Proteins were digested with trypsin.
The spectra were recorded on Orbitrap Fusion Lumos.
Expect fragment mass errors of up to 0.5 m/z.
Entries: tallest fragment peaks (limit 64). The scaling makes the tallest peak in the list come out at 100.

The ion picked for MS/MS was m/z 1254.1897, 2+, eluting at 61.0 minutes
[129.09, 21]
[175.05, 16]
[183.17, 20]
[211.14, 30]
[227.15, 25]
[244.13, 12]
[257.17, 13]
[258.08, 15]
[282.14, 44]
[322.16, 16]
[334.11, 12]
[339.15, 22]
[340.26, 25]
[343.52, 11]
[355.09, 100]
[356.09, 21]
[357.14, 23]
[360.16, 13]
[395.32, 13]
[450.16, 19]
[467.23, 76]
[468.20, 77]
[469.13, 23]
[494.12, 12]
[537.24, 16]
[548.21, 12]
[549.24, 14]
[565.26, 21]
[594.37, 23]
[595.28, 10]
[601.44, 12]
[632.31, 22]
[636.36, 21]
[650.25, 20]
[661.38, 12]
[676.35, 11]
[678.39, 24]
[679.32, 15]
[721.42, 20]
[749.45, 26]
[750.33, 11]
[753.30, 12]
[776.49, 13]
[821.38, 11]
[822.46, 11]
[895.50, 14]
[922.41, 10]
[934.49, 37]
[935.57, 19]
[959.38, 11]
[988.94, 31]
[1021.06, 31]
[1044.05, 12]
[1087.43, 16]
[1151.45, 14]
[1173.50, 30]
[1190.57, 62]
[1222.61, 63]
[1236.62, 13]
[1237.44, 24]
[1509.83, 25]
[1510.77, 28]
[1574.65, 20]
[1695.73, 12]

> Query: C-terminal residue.
The residue is arginine (R).

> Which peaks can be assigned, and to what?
[(175.05, "y1 +R"), (360.16, "y4 +GGA"), (601.44, "y7 +GAI"), (922.41, "y10 +SSM[+15.9949]"), (1151.45, "y12 +QT"), (1021.06, "y21²⁺"), (211.14, "b2 +LP"), (340.26, "b3 +E"), (468.20, "b4 +Q"), (565.26, "b5 +P"), (678.39, "b6 +L"), (749.45, "b7 +A"), (934.49, "b9 +GK"), (322.16, "b3-H2O"), (450.16, "b4-H2O"), (548.21, "b5-NH3"), (661.38, "b6-NH3"), (183.17, "a2"), (537.24, "a5"), (721.42, "a7"), (469.13, "b4+i"), (750.33, "b7+i"), (935.57, "b9+i")]

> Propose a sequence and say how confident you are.
LPEQPLAGKPVLIQTSSM[+15.9949]GAIGGAR - very strong

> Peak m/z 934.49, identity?
The peak at m/z 934.49 comes from b9, that is, the first 9 residues (LPEQPLAGK), charge 1+.